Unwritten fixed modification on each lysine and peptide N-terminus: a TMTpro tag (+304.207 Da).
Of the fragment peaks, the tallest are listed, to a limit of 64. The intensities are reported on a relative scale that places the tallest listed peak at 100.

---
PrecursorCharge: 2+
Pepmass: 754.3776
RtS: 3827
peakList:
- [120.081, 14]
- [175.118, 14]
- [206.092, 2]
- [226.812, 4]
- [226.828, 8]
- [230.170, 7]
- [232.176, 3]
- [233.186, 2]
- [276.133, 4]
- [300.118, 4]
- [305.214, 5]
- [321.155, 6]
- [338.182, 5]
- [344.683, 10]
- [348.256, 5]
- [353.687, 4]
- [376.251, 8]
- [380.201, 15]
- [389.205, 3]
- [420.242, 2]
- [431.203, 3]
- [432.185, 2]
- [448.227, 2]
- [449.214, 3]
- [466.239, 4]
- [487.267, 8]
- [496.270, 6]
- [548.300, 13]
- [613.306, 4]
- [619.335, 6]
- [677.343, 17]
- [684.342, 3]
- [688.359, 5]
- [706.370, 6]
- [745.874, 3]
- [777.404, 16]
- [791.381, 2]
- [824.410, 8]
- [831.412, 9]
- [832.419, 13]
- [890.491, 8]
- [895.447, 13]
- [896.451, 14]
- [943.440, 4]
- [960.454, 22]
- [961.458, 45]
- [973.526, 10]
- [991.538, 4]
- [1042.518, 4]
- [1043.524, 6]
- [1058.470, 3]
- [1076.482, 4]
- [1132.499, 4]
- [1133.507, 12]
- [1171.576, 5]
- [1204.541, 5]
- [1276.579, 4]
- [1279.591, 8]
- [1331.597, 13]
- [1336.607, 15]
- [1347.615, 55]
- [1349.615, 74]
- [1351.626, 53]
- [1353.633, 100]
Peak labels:
m/z 120.081: imm. F
m/z 175.118: y1
m/z 305.214: tag ion
m/z 321.155: y2-NH3
m/z 338.182: y2
m/z 348.256: a1
m/z 376.251: b1
m/z 448.227: y3-H2O
m/z 449.214: y3-NH3
m/z 466.239: y3
m/z 548.300: b3
m/z 613.306: y4
m/z 677.343: b4
m/z 684.342: y5
m/z 824.410: b5
m/z 831.412: y6
m/z 895.447: b6
m/z 896.451: b6 iso1
m/z 960.454: y7
m/z 1042.518: b7
m/z 1132.499: y9
Suggested sequence: AGDEFAFQYR
Conf.: 99%
Alternative assignments: none
Mods: only the fixed ones
Chemical formula: C63[13C]7H99N15[15N]2O20
Theoretical neutral mass: 1506.7428 Da
Intensity explained: 24%
Bond coverage: 8 of 9
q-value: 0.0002
Observed mass: 1506.741 Da
Order not fixed by the main ion series: G2-D3

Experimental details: Proteins were subjected to digestion with trypsin. Run on Orbitrap Fusion Lumos.